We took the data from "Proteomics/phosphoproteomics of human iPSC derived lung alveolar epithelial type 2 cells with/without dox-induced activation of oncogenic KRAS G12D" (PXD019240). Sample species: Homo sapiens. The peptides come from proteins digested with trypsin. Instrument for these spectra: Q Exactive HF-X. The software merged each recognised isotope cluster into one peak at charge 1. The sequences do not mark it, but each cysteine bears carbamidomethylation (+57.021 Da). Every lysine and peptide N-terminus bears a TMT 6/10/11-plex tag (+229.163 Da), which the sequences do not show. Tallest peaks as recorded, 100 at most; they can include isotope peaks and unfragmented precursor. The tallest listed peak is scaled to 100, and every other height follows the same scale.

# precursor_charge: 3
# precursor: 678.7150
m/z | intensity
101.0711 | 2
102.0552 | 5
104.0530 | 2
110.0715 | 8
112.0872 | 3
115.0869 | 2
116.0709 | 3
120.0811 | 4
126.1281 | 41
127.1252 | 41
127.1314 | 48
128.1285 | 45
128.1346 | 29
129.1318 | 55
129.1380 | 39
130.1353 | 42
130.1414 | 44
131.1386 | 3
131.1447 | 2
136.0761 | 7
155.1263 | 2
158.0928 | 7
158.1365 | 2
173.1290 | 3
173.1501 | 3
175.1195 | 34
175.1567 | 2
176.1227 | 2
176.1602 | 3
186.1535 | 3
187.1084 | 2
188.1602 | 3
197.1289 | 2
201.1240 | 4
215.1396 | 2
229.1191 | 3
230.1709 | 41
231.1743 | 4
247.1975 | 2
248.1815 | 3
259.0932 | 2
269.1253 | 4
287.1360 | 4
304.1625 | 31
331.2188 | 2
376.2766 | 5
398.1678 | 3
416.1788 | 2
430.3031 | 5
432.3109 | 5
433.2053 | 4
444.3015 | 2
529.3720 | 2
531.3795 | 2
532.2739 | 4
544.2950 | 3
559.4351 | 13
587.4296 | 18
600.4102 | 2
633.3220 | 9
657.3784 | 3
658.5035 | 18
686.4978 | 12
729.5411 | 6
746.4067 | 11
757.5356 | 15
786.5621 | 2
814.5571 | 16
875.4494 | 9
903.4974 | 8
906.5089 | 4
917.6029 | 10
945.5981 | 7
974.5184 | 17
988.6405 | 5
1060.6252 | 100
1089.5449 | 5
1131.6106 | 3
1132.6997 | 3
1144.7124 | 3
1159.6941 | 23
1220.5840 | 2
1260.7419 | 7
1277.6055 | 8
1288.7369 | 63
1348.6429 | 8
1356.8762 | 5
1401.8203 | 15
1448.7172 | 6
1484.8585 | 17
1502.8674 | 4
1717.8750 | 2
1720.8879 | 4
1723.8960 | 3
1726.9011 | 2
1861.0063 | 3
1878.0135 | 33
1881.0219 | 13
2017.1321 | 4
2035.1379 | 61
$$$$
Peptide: KVAGMDVELTVEER (prob. 99%)
Mods: only the fixed ones | Chemical formula: C82[13C]8H154N20[15N]2O28S | Calculated mass: 2033.1233 Da | Error: -0.0 ppm | Cleavages seen: 13 of 13 | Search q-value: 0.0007 | Residues the ladder does not order: none
Fragment annotation: 102.0552 immonium E, 104.0530 immonium M, 112.0872 immonium R-NH3, 126.1281 reporter ion, 127.1252 reporter ion, 127.1314 reporter ion, 128.1285 reporter ion, 128.1346 reporter ion, 129.1318 reporter ion, 129.1380 reporter ion, 130.1353 reporter ion, 130.1414 reporter ion, 131.1386 reporter ion, 131.1447 reporter ion, 158.0928 y1-NH3, 173.1290 internal TV-CO, 175.1195 y1, 176.1227 y1 iso1, 197.1289 internal LT-H2O, 201.1240 internal TV, 215.1396 internal LT, 229.1191 internal VE, 230.1709 cleaved tag, 231.1743 cleaved tag iso1, 259.0932 internal EE, 287.1360 y2-NH3, 304.1625 y2, 416.1788 y3-NH3, 433.2053 y3, 532.2739 y4, 559.4351 a1, 587.4296 b1, 633.3220 y5, 658.5035 a2, 686.4978 b2, 729.5411 a3, 746.4067 y6, 757.5356 b3, 786.5621 a4, 814.5571 b4, 875.4494 y7, 917.6029 a5, 945.5981 b5, 974.5184 y8, 1060.6252 b6, 1089.5449 y9, 1159.6941 b7, 1220.5840 y10, 1260.7419 a8, 1277.6055 y11, 1288.7369 b8, 1348.6429 y12, 1401.8203 b9, 1484.8585 b10-H2O, 1502.8674 b10